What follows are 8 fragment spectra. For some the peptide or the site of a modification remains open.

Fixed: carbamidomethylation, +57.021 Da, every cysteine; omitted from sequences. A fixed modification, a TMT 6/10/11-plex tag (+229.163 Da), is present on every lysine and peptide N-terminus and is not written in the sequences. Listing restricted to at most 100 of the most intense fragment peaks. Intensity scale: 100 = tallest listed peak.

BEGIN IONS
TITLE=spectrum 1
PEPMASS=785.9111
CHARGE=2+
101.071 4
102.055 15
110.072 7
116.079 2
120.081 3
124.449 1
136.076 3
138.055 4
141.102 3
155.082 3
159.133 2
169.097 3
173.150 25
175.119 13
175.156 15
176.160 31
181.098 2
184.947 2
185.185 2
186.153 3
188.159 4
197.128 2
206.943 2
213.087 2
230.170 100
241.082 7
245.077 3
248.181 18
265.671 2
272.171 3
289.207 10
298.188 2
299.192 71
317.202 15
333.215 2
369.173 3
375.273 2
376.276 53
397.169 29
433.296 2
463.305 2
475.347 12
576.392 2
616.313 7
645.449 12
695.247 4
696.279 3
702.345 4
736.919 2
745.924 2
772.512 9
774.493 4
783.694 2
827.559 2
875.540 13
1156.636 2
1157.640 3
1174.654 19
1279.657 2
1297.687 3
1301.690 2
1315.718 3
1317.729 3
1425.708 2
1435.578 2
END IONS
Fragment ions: 376.276 (y1 +K), 475.347 (y2 +V), 645.449 (y4 +GL), 774.493 (y5 +E), 875.540 (y6 +T), 1174.654 (y9 +PSD), 397.169 (b1 +S(+79.97)), 696.279 (b4 +PSD), 1156.636 (y9-H2O), 369.173 (a1), 736.919 (prec-H3PO4^2), 102.055 (immonium E), 230.170 (intact tag), 1157.640 (y9-H2O 13C)
Sequence: S(+79.97)PSDTEGLVK [very strong, 99%]
Mass error: +1.2 ppm | Stretches of unproven order: P2-D4, G7-L8

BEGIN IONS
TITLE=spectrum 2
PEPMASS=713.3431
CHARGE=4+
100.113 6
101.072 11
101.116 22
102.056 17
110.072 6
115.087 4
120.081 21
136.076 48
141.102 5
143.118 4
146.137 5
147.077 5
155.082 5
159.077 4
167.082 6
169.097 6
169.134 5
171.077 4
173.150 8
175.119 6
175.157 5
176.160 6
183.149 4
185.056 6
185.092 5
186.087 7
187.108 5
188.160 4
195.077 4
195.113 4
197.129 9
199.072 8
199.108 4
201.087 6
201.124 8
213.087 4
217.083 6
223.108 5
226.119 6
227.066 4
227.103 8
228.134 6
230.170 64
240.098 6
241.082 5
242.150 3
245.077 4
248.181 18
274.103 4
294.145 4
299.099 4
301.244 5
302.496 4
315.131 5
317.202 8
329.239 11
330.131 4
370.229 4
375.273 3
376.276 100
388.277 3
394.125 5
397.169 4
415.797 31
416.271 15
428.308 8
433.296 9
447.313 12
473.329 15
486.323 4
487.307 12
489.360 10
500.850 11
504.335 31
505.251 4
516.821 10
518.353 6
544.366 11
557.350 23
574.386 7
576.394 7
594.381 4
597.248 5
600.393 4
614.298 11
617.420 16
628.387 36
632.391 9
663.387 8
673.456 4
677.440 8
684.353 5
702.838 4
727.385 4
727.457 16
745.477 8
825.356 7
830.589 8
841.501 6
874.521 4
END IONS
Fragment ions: 376.276 (y1 +K), 504.335 (y2 +Q), 617.420 (y3 +L), 745.477 (y4 +Q), 874.521 (y5 +E), 397.169 (b1 +S(+79.97)), 597.248 (b3 +AE), 825.356 (b5 +DL), 486.323 (y2-H2O), 487.307 (y2-NH3), 600.393 (y3-NH3), 727.457 (y4-H2O), 370.229 (b2-H3PO4), 614.298 (b4-H3PO4), 727.385 (b5-H3PO4), 274.103 (internal-TDG), 315.131 (internal-NAE), 330.131 (internal-DDV), 394.125 (internal-YDD), 101.072 (immonium Q), 102.056 (immonium E), 136.076 (immonium Y), 230.170 (intact tag)
Sequence: S(+79.97)AEDLTDGSYDDVLNAEQLQK picked at isotope +1 [strong, 90%]
Stretches of unproven order: A2-E3, D4-L5, T6-A16

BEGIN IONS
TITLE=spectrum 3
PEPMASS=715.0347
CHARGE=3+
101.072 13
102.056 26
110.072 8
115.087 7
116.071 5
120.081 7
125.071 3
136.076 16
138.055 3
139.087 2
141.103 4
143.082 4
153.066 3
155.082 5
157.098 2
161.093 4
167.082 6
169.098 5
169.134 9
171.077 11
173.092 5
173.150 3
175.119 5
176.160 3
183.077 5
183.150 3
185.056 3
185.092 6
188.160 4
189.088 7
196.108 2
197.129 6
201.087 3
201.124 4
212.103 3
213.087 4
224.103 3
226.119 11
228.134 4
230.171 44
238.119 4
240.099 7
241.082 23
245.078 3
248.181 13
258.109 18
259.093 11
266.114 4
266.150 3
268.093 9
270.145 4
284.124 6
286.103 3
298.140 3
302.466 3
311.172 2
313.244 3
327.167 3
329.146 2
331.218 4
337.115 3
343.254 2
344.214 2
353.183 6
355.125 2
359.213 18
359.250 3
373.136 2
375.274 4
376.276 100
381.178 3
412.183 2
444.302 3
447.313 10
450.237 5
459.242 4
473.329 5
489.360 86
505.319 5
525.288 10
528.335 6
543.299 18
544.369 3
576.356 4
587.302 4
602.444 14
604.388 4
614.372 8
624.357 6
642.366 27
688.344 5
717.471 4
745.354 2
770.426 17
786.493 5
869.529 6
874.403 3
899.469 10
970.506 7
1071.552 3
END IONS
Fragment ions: 376.276 (y1 +K), 489.360 (y2 +L), 602.444 (y3 +I), 717.471 (y4 +D), 587.302 (y8^2), 359.213 (b1 +E), 543.299 (b3 +PS), 642.366 (b4 +V), 770.426 (b5 +Q), 899.469 (b6 +E), 970.506 (b7 +A), 1071.552 (b8 +T), 786.493 (y5-H3PO4), 525.288 (b3-H2O), 624.357 (b4-H2O), 331.218 (a1), 614.372 (a4), 155.082 (internal-AT-H2O), 157.098 (internal-PS-CO), 161.093 (internal-TS-CO), 167.082 (internal-PS-H2O), 171.077 (internal-TS-H2O), 173.092 (internal-AT), 183.077 (internal-EA-H2O), 185.092 (internal-PS), 189.088 (internal-TS), 201.087 (internal-EA), 228.134 (internal-VQ), 240.099 (internal-QE-H2O), 258.109 (internal-QE), 329.146 (internal-QEA), 101.072 (immonium Q), 102.056 (immonium E), 230.171 (intact tag)
Sequence: EPSVQEATSTS(+79.97)DILK [weak, 55%]; else EPSVQEATS(+79.97)TSDILK [very weak, 30%]; else EPSVQEATST(+79.97)SDILK [very weak, 10%]
The peaks do not settle the modification site.

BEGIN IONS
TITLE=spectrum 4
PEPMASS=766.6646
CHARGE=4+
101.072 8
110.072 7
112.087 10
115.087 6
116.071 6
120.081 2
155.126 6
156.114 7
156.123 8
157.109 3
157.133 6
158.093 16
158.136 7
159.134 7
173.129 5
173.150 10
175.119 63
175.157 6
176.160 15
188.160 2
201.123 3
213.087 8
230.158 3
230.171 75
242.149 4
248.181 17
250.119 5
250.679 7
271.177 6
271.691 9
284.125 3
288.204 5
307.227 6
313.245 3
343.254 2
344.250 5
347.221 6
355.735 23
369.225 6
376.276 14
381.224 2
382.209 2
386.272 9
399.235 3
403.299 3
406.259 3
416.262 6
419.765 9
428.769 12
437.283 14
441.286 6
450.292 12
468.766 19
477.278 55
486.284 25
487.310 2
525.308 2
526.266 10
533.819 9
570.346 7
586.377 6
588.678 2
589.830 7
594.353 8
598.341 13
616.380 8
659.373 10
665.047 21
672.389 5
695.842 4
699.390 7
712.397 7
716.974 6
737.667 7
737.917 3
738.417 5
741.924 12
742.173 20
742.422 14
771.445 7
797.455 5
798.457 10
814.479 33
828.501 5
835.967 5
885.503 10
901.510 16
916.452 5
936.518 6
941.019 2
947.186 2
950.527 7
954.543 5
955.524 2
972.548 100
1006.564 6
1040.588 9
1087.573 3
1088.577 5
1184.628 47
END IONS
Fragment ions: 175.119 (y1 +R), 288.204 (y2 +L), 416.262 (y3 +Q), 616.380 (y5 +SL), 814.479 (y7 +PT), 901.510 (y8 +S), 972.548 (y9 +A), 1087.573 (y10 +D), 1184.628 (y11 +P), 771.445 (y12^2 +K), 835.967 (y13^2 +E), 885.503 (y14^2 +V), 1006.564 (y16^2 +LE), 386.272 (b1 +R), 271.691 (b2^2 +R), 526.266 (b6^2), 157.109 (y1-H2O), 158.093 (y1-NH3), 271.177 (y2-NH3), 399.235 (y3-NH3), 797.455 (y7-NH3), 954.543 (y9-H2O), 955.524 (y9-NH3), 941.019 (y15-H2O^2), 355.735 (b4-H3PO4^2), 419.765 (b5-H3PO4^2), 477.278 (b6-H3PO4^2), 533.819 (b7-H3PO4^2), 598.341 (b8-H3PO4^2), 712.397 (b10-H3PO4^2), 741.924 (prec-H3PO4^4), 173.129 (internal-SL-CO), 201.123 (internal-SL), 213.087 (internal-PD), 242.149 (internal-LQ), 284.125 (internal-PDA), 487.310 (internal-EK), 570.346 (internal-KPD), 586.377 (internal-VEK), 699.390 (internal-EKPD), 101.072 (immonium Q), 112.087 (immonium R-NH3), 230.171 (intact tag), 742.173 (prec-H3PO4^4 13C), 742.422 (prec-H3PO4^4 13C2), 798.457 (y7-NH3 13C), 1088.577 (y10 13C)
Sequence: RRVS(+79.97)QDLEVEKPDASPTSLQLR picked at isotope +1 [very strong, 99%]
Stretches of unproven order: V3-D6, L7-E8, P16-T17, S18-L19

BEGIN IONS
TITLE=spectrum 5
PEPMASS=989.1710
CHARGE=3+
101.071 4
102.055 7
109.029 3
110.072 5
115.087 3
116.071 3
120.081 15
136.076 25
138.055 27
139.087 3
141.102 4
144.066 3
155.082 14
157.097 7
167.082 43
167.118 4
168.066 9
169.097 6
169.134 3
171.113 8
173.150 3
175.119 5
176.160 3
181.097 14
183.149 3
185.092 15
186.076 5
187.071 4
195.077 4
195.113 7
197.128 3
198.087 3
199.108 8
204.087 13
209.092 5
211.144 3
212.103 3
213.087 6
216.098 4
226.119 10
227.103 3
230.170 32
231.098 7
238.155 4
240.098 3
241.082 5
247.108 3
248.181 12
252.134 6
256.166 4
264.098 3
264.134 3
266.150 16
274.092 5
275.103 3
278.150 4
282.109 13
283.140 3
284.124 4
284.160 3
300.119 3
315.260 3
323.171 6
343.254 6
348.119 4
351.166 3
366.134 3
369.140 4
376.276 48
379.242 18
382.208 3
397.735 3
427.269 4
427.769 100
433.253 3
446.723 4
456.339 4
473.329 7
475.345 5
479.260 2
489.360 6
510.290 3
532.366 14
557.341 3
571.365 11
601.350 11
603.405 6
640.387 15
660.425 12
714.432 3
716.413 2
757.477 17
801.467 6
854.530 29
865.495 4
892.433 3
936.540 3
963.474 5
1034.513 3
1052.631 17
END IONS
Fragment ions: 376.276 (y1 +K), 475.345 (y2 +V), 532.366 (y3 +G), 603.405 (y4 +A), 660.425 (y5 +G), 757.477 (y6 +P), 379.242 (y6^2), 854.530 (y7 +P), 427.769 (y7^2), 1052.631 (y9 +PT), 343.254 (b1 +L), 456.339 (b2 +L), 571.365 (b3 +D), 892.433 (b6 +S(+79.97)PG), 963.474 (b7 +A), 1034.513 (b8 +A), 640.387 (b4-H3PO4), 865.495 (b7-H3PO4), 936.540 (b8-H3PO4), 315.260 (a1), 155.082 (internal-PG), 157.097 (internal-GV), 167.082 (internal-PS-H2O), 167.118 (internal-PP-CO), 169.134 (internal-VP-CO), 171.113 (internal-PT-CO), 181.097 (internal-PT-H2O), 185.092 (internal-PS), 195.113 (internal-PP), 197.128 (internal-VP), 199.108 (internal-PT), 213.087 (internal-DP), 226.119 (internal-PGA), 231.098 (internal-TE), 252.134 (internal-PPG), 266.150 (internal-PSV-H2O), 282.109 (internal-SDP-H2O), 283.140 (internal-PGAG), 284.160 (internal-PSV), 300.119 (internal-SDP), 323.171 (internal-PPGA), 348.119 (internal-YSD-H2O), 366.134 (internal-YSD), 382.208 (internal-PGAGV), 479.260 (internal-PPGAGV), 102.055 (immonium E), 136.076 (immonium Y), 230.170 (intact tag)
Sequence: LLDS(+79.97)PGAATEYSDPSVPTPPGAGVK picked at isotope +1 [very strong, 99%]
Stretches of unproven order: S4-G6, T9-V16, P17-T18

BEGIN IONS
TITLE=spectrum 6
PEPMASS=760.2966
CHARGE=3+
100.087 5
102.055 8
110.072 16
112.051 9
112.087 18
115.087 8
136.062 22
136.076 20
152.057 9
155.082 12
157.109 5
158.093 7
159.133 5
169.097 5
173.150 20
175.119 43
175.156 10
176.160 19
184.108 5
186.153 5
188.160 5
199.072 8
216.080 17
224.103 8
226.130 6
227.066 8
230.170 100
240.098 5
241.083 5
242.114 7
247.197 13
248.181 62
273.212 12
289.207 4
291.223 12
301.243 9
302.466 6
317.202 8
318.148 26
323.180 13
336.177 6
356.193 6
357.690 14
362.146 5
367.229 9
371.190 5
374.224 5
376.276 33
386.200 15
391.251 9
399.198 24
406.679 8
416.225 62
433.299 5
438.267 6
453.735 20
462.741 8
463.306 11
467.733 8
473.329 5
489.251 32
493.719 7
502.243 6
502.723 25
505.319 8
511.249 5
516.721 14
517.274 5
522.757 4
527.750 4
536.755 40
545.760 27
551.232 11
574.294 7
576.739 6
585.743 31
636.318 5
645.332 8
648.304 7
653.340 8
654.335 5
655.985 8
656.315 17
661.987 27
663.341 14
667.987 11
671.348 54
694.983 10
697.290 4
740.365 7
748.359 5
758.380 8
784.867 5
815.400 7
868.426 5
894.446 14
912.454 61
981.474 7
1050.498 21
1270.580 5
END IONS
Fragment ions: none made
Sequence: none found

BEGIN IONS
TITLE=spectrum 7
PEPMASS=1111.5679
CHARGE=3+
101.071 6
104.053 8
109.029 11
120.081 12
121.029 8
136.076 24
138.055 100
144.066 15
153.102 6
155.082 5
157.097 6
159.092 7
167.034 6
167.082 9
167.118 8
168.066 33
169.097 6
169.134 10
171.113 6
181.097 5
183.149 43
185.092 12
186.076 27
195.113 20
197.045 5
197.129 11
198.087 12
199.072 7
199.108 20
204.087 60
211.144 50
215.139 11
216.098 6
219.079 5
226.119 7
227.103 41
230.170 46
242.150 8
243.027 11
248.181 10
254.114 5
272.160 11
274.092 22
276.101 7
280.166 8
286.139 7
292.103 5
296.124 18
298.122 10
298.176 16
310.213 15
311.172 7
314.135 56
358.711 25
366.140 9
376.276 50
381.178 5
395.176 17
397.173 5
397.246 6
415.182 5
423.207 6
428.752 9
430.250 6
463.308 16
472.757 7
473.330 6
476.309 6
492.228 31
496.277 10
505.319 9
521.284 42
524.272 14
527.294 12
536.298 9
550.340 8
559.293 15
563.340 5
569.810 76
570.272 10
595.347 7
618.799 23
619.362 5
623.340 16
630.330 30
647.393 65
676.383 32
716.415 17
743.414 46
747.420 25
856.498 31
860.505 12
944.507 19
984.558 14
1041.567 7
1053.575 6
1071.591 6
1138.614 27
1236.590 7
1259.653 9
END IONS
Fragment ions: 376.276 (y1 +K), 463.308 (y2 +S), 550.340 (y3 +S), 647.393 (y4 +P), 570.272 (y8^2), 1236.590 (y9 +P), 618.799 (y9^2), 430.250 (b2 +EA), 559.293 (b3 +E), 630.330 (b4 +A), 743.414 (b5 +L), 856.498 (b6 +L), 984.558 (b7 +Q), 1071.591 (b8 +S), 1259.653 (b10 +MG), 716.415 (y5-H3PO4), 358.711 (y5-H3PO4^2), 944.507 (y7-H3PO4), 472.757 (y7-H3PO4^2), 1041.567 (y8-H3PO4), 521.284 (y8-H3PO4^2), 1138.614 (y9-H3PO4), 569.810 (y9-H3PO4^2), 1053.575 (b8-H2O), 272.160 (internal-GLT), 276.101 (internal-SMG), 280.166 (internal-SPI-H2O), 296.124 (internal-PES-H2O), 298.176 (internal-SPI), 310.213 (internal-PIV), 314.135 (internal-PES), 397.246 (internal-SPIV), 415.182 (internal-TPES), 423.207 (internal-PPPM), 524.272 (internal-PESPI), 623.340 (internal-PESPIV), 101.071 (immonium Q), 104.053 (immonium M), 230.170 (intact tag)
Sequence: EAEALLQSMGLTPESPIVPPPMS(+79.97)PSSK picked at isotope +1 [very strong, 99%]
Stretches of unproven order: E1-A2, M9-G10, L11-V18, P20-S23

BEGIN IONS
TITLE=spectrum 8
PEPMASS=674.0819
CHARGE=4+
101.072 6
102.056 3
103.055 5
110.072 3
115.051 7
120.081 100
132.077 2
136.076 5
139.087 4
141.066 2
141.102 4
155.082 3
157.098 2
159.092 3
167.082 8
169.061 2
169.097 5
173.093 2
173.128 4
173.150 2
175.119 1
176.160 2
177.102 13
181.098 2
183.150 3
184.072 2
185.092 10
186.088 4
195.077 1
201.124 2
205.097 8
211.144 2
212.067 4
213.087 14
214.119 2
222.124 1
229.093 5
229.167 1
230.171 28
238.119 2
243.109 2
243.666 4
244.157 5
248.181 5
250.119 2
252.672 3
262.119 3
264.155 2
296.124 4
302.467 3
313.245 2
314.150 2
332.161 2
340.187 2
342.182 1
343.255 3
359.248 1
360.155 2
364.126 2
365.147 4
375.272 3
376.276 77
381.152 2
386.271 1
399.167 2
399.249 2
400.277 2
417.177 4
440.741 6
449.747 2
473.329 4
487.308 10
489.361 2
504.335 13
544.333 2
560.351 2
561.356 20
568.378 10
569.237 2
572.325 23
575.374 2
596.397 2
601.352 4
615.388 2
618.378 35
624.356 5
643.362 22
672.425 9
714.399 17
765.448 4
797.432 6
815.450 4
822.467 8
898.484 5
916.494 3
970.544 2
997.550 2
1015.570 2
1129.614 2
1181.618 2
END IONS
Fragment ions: none made
Sequence: no reliable match

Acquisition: Sample source (organism): Homo sapiens. MS/MS acquired on Q Exactive.